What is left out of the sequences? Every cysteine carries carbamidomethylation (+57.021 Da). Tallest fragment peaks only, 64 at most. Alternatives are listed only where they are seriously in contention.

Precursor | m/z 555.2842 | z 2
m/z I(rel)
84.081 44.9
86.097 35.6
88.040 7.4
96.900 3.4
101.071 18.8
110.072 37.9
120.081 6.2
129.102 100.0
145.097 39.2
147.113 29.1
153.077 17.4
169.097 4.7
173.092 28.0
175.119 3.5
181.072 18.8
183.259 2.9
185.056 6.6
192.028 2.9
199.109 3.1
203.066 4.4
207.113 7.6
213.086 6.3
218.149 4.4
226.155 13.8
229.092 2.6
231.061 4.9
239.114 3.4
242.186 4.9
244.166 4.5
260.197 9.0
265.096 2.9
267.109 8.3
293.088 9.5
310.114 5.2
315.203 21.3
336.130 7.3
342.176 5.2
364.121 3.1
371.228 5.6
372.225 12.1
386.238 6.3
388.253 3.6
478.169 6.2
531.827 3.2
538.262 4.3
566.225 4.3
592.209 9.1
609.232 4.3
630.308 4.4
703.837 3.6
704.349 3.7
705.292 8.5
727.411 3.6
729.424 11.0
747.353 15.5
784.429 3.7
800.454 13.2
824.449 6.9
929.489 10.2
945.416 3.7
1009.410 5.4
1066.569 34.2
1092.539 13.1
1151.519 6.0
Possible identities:
- [Carbamyl]-HEANNLQLK, probability 0.90
Modified residues: carbamylation on the N-terminus
Intensity explained: 54%
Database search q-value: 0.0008
Order not fixed by the main ion series: none
Ion assignments: {"imm(K-17)": 84.08, "imm(L/I)": 86.10, "imm(Q)": 101.07, "imm(H)": 110.07, "y1-18": 129.10, "y1": 147.11, "a1": 153.08, "b1": 181.07, "y2-18": 242.19, "y2": 260.20, "b2": 310.11, "internal NNL": 342.18, "y3-17": 371.23, "y3": 388.25, "b4-17": 478.17, "b5-17": 592.21, "b5": 609.23, "b6-17": 705.29, "y6": 729.42, "y7": 800.45, "y8": 929.49}

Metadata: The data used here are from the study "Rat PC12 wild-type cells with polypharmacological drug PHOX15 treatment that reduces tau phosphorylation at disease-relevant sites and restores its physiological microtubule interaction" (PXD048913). The biological material was derived from Rattus norvegicus. Protein cleavage by trypsin. Note that the instrument was Q Exactive.